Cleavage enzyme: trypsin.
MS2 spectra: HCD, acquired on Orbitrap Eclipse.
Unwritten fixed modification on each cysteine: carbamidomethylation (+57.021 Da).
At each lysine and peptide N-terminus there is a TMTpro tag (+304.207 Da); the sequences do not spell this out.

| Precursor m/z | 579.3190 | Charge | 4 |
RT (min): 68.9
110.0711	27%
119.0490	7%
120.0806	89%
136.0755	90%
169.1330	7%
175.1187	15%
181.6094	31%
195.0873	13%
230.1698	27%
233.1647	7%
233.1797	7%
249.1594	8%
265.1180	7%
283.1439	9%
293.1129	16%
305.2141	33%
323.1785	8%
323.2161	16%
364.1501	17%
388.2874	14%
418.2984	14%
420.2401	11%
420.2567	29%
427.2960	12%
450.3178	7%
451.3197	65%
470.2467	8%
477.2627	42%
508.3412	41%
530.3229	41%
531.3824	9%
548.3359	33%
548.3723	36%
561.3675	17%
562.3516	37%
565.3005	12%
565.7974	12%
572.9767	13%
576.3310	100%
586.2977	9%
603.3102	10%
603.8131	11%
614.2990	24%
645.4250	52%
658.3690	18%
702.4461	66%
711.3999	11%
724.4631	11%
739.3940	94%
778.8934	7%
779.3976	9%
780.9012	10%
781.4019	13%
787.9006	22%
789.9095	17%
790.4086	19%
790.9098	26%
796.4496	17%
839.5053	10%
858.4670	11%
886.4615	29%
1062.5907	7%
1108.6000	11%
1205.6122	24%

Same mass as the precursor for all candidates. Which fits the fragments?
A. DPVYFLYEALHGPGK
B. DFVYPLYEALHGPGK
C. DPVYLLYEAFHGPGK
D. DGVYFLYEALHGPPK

Select D (DGVYFLYEALHGPPK). Matched ions (b and y): 3 for A, 3 for B, 3 for C and 13 for D.

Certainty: strong, 90%
Interpreted peaks: y1 = 451.3197 | y2 = 548.3723 | y3 = 645.4250 | y3^2+ = 323.2161 | y4 = 702.4461 | y5 = 839.5053 | y5^2+ = 420.2567 | y9^2+ = 658.3690 | b1 = 420.2401 | b2 = 477.2627 | b3 = 576.3310 | b4 = 739.3940 | b5 = 886.4615 | a3 = 548.3359 | a4 = 711.3999 | a5 = 858.4670 | internal HG = 195.0873 | internal YE-CO = 265.1180 | internal YE = 293.1129 | internal YEA = 364.1501 | imm. H = 110.0711 | imm. F = 120.0806 | imm. Y = 136.0755 | whole tag = 305.2141